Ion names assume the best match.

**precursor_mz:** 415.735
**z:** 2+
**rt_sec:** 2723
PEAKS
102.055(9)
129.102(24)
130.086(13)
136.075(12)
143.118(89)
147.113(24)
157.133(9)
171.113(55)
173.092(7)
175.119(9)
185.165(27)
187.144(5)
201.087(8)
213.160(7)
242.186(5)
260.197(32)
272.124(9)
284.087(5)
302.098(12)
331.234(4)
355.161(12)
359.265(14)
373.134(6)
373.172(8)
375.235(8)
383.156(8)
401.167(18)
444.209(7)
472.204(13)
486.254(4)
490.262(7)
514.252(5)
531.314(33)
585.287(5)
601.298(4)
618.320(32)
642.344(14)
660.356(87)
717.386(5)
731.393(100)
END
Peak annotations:
mz,ion
147.11,y1
260.20,y2
359.27,y3
531.31,y5
660.36,y6
731.39,y7
171.11,b2
472.20,b5
129.10,y1-H2O
130.09,y1-NH3
242.19,y2-H2O
642.34,y6-H2O
143.12,a2
444.21,a5
173.09,int AE-CO
185.17,int VI-CO
201.09,int AE
213.16,int VI
272.12,int GDV
284.09,int EGD-H2O
302.10,int EGD
373.13,int AEGD
401.17,int EGDV
102.06,immonium E
Likeliest peptide: VAEGDVIK
P(correct): 0.99
Other possibilities: none in contention
Molecular formula: C36H63N9O13 | Monoisotopic mass: 829.4545 Da | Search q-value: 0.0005 | Source protein: Large ribosomal subunit protein bL21 (rplU, A0A3E2VIY1) | Protein positions: 14-21 | Residues whose order the peaks leave open: G4-D5

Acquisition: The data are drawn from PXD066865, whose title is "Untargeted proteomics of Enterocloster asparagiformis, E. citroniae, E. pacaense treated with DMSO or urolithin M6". Anaerobic cultures treated 4 h with 50 µM urolithin M6 or DMSO; cells pelleted, PBS-washed, sonicated in Tris/NaCl lysis buffer with protease inhibitors; soluble proteins analysed by untargeted LC-MS/MS on an Orbitrap Fusion. Cleaved with trypsin. MS used: Orbitrap Fusion.